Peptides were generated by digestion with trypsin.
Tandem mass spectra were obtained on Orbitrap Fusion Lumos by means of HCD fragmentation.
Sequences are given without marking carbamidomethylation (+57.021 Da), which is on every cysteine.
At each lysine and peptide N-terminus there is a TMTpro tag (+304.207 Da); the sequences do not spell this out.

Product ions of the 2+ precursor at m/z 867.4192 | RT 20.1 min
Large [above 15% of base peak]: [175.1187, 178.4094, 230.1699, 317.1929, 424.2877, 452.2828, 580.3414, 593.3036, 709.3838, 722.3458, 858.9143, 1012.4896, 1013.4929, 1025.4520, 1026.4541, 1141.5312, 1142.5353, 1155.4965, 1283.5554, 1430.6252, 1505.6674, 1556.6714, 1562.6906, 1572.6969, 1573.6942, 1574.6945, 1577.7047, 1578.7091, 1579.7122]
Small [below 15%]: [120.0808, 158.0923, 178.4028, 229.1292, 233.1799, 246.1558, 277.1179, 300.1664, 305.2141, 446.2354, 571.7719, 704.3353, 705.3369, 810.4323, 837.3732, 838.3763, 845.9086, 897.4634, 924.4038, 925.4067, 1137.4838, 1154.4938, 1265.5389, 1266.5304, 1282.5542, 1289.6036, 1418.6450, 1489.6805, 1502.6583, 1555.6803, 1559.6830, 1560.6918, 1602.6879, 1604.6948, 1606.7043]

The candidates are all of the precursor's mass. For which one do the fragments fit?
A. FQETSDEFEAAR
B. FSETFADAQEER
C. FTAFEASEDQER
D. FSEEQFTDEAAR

Answer: A (FQETSDEFEAAR). Tally of matched b and y ions: 18 for A, 3 for B, 3 for C and 6 for D.

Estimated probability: 0.99
Peaks accounted for: 175.1187 [y1]; 246.1558 [y2]; 317.1929 [y3]; 446.2354 [y4]; 593.3036 [y5]; 722.3458 [y6]; 837.3732 [y7]; 924.4038 [y8]; 1025.4520 [y9]; 1154.4938 [y10]; 1282.5542 [y11]; 452.2828 [b1]; 580.3414 [b2]; 709.3838 [b3]; 810.4323 [b4]; 897.4634 [b5]; 1012.4896 [b6]; 1141.5312 [b7]; 158.0923 [y1-17]; 229.1292 [y2-17]; 300.1664 [y3-17]; 704.3353 [y6-18]; 424.2877 [a1]; 120.0808 [imm F]; 305.2141 [intact tag]; 925.4067 [y8 isotope]; 1142.5353 [b7 isotope]